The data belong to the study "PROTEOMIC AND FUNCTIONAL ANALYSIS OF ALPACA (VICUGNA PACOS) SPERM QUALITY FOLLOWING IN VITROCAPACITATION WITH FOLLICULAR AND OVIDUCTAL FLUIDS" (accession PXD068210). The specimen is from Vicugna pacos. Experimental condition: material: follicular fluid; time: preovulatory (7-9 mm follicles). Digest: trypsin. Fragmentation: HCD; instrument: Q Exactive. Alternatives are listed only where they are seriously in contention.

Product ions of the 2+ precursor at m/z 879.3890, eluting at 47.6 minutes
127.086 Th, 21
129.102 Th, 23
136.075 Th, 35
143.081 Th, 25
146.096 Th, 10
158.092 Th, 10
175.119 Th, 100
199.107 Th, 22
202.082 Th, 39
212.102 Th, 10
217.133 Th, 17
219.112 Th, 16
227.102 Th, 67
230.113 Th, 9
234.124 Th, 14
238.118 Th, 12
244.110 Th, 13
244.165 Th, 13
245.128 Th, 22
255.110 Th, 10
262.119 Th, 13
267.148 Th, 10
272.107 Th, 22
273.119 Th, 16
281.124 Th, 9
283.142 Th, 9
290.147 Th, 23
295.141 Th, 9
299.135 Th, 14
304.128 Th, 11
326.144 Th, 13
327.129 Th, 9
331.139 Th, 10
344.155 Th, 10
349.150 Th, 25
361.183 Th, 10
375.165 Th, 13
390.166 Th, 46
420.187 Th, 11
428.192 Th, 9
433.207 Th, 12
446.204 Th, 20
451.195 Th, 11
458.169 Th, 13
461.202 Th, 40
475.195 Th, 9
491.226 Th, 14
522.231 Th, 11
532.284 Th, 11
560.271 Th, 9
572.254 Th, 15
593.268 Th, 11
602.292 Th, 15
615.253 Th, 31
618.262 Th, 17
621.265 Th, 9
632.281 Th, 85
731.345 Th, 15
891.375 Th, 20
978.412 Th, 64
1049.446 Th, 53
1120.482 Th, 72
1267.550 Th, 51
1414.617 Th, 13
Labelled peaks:
- 143.08: b2
- 158.09: y1-NH3
- 175.12: y1
- 202.08: SN internal
- 212.10: b3-H2O
- 219.11: FA internal
- 230.11: b3
- 234.12: NF-CO internal
- 244.11: PC(pam)-CO internal
- 262.12: NF internal
- 267.15: FF-CO internal
- 272.11: PC(pam) internal
- 273.12: y2-NH3
- 290.15: y2
- 295.14: FF internal
- 326.14: b4-H2O
- 327.13: b4-NH3
- 331.14: SNF-H2O internal
- 344.16: b4
- 349.15: SNF internal
- 361.18: y3
- 420.19: ASNF internal
- 458.17: PC(pam)AD internal
- 491.23: b5
- 615.25: y5-NH3
- 621.27: b6-NH3
- 632.28: y5
- 731.35: y6
- 891.38: y7
- 978.41: y8
- 1049.45: y9
- 1120.48: y10
- 1267.55: y11
- 1414.62: y12
Hits:
1) AASNFFAASC(cam)VPC(pam)ADR (confidence 0.75)
Precursor neutral mass: 1756.763 Da